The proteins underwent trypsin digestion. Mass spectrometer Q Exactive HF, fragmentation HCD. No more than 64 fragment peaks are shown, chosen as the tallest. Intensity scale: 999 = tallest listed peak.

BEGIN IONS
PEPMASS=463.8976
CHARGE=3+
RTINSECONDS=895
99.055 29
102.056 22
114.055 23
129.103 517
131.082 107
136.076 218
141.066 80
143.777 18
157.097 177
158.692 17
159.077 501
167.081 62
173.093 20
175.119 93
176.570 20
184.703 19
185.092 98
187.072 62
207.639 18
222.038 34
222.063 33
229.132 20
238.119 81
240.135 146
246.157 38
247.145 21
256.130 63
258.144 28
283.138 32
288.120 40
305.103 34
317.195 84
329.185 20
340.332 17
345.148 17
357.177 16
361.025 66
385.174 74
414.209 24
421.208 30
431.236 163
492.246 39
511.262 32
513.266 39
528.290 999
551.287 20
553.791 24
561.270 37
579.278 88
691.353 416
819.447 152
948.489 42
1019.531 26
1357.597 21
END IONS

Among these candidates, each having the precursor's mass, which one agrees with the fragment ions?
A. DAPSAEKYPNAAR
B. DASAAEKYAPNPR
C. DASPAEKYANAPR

A, sequence DAPSAEKYPNAAR. How many b and y ions match? 11 for A, 2 for B and 8 for C.

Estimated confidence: almost certain, 99%
Fragment matches: 102.056: imm. E, 136.076: imm. Y, 157.097: int PS-CO, 159.077: a2+, 167.081: int PS-H2O, 175.119: y1+, 185.092: int PS, 187.072: b2+, 229.132: y2-NH3+, 240.135: int EK-H2O, 246.157: y2+, 256.130: a3+, 258.144: int EK, 288.120: int SAE, 317.195: y3+, 329.185: int AEK, 385.174: int PSAE, 414.209: y4-NH3+, 421.208: int EKY, 431.236: y4+, 492.246: int AEKY, 511.262: y5-NH3+, 513.266: int PSAEK, 528.290: y5+, 553.791: y10++, 691.353: y6+, 819.447: y7+, 948.489: y8+, 1019.531: y9+